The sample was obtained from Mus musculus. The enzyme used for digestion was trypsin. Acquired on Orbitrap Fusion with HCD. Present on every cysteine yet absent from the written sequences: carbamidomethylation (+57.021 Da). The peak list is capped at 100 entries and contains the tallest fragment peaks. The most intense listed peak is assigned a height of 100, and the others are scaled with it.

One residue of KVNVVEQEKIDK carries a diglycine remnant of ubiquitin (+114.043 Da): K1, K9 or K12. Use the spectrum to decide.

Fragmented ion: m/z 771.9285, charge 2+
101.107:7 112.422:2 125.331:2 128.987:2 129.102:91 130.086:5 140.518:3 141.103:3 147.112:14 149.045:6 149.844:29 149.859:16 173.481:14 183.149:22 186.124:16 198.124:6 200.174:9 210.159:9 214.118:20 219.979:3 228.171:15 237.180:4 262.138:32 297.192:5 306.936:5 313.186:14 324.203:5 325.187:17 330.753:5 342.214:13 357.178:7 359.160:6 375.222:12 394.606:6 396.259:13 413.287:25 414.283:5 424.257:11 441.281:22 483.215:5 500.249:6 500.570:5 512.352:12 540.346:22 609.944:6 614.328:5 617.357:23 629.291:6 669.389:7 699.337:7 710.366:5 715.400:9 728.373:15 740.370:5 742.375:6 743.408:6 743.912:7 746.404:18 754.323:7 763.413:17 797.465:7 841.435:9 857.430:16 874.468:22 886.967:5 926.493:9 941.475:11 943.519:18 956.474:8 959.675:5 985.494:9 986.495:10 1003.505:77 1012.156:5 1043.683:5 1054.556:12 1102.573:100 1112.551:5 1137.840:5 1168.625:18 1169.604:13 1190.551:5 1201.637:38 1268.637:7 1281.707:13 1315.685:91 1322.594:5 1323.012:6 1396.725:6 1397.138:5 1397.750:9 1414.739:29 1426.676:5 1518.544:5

K9 bears the modification, and the peptide is KVNVVEQEK(+114.04)IDK. y1 at 147.112, y2 at 262.138 and b9 at 1168.625 can be explained by K9 but not by K12. Looking at y7 at 1003.505, y8 at 1102.573 and y10 at 1315.685, the match is with K9, not with K1.

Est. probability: 99%
Annotated peaks:
mz,ion
101.11,a1
129.10,y1-18
130.09,y1-17
147.11,y1
186.12,int(VN-28)
200.17,a2
210.16,b2-18
214.12,int(VN)
228.17,b2
262.14,y2
313.19,int(VNV)
324.20,b3-18
325.19,b3-17
342.21,b3
357.18,int(VEQ)
375.22,y3
413.29,a4
424.26,b4-17
441.28,b4
512.35,a5
540.35,b5
617.36,y4
669.39,b6
746.40,y5
763.41,precursor-17^2
797.47,b7
857.43,y6-17
874.47,y6
926.49,b8
985.49,y7-18
986.50,y7-17
1003.51,y7
1102.57,y8
1168.63,b9
1201.64,y9
1281.71,b10
1315.69,y10
1396.73,b11
1397.75,y11-17
1414.74,y11